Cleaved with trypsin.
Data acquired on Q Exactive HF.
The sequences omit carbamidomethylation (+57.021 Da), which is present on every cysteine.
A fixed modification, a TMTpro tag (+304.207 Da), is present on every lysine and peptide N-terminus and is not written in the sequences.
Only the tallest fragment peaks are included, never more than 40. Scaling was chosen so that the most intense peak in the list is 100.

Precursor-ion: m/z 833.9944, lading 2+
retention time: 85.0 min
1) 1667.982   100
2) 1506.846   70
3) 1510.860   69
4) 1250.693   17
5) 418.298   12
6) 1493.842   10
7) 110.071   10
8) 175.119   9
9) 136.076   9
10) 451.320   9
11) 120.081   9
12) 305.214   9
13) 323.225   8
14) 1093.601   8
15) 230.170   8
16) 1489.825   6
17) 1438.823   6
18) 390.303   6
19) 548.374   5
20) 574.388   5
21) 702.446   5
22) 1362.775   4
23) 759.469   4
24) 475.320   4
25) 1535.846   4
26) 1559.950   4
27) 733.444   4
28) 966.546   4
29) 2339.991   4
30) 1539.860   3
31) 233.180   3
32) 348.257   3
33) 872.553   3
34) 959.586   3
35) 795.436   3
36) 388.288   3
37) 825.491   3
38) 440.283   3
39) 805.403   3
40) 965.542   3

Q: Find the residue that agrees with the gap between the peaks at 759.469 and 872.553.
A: That is a gap of 113.084, so it matches leucine or isoleucine (L/I) (residue mass 113.084).

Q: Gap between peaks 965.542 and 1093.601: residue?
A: The residue matching the gap of 128.059 is glutamine (Q), residue mass 128.059.

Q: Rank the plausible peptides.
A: LGVQGLSISGYLR - 99%

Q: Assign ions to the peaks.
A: b1 (418.298), y1 (175.119), imm. Y (136.076), tag ion (305.214), y10 (1093.601), a1 (390.303), b3 (574.388), b4 (702.446), b5 (759.469), b2 (475.320), b6 (872.553), b7 (959.586), y7 (795.436), y9 (965.542)

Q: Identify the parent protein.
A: Zinc finger ZZ-type and EF-hand domain containing 1 (Zzef1, D3ZG78), residues 692 to 704; the same sequence is also encoded elsewhere (other genes: 1).

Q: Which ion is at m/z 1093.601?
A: Ion: y10. m/z: 1093.601. Corresponds to the last 10 residues (QGLSISGYLR), charge 1+.

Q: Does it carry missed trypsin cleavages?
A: There are none.

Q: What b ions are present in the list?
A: b1, b2, b3, b4, b5, b6 and b7.